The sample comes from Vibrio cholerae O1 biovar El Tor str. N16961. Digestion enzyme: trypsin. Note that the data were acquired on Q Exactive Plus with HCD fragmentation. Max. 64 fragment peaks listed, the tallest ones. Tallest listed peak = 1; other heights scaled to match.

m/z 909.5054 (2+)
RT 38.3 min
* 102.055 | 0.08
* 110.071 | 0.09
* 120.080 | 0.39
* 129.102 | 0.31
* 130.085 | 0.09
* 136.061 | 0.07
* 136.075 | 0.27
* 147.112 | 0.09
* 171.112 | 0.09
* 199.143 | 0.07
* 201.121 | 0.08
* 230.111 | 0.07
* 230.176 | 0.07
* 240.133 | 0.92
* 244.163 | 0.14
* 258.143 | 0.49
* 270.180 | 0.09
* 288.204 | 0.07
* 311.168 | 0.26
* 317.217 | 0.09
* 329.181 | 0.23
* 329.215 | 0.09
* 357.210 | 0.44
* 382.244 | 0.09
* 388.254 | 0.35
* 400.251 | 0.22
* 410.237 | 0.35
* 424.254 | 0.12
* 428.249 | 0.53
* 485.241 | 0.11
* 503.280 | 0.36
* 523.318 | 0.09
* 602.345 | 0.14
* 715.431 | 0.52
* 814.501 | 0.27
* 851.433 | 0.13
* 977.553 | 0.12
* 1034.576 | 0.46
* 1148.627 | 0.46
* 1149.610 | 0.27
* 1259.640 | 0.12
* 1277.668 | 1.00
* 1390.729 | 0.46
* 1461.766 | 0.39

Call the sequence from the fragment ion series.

With a charge of 2+, the precursor at m/z 909.5054 amounts to 1816.996 Da as a neutral molecule.

y ions, from the C-terminus, starting at water plus a proton (19.018):
y1 147.112: +128.094 = K
y3 317.217: +170.105 = a gap that fits A + V, or G + L/I (order open)
y4 388.254: +71.037 = A
y5 503.280: +115.026 = D
y6 602.345: +99.065 = V
y7 715.431: +113.086 = L/I
y8 814.501: +99.070 = V
y9 977.553: +163.052 = Y
y10 1034.576: +57.023 = G
y11 1148.627: +114.051 = N
y12 1277.668: +129.041 = E
Interval from the last y ion to the full peptide (MH+): 540.34 = a gap (residues unknown)

b-ion ladder, read starting at the N-terminus, from a single proton (1.007):
b? 258.143: +257.136 = a gap that fits A + W, or E + K, or R + T (order open)
b? 357.210: +99.067 = V
b? 428.249: +71.039 = A

Joining the ladders at b 428.249 and y 1277.668: 113.09 = L/I

Partial sequence: (257.136 Da)VALENGYVLVDA(170.105 Da)K. L stands for leucine or isoleucine, which have the same mass.

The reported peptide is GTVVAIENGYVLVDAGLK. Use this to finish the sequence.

Gap 257.136 -> GTV (257.138)
Gap 170.105 -> GL (170.106)
The peptide's calculated mass is 1816.993 Da.

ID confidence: very strong
Explained peaks:
y1 147.112
y3 317.217
y4 388.254
y5 503.280
y6 602.345
y7 715.431
y8 814.501
y9 977.553
y10 1034.576
y11 1148.627
y12 1277.668
b3 258.143
b4 357.210
b5 428.249
y1-H2O 129.102
y1-NH3 130.085
b3-H2O 240.133
b5-H2O 410.237
b6-H2O 523.318
a4 329.215
a5 400.251
int. VA 171.112
int. VV 199.143
int. TV 201.121
int. VVA 270.180
imm E 102.055
imm Y 136.075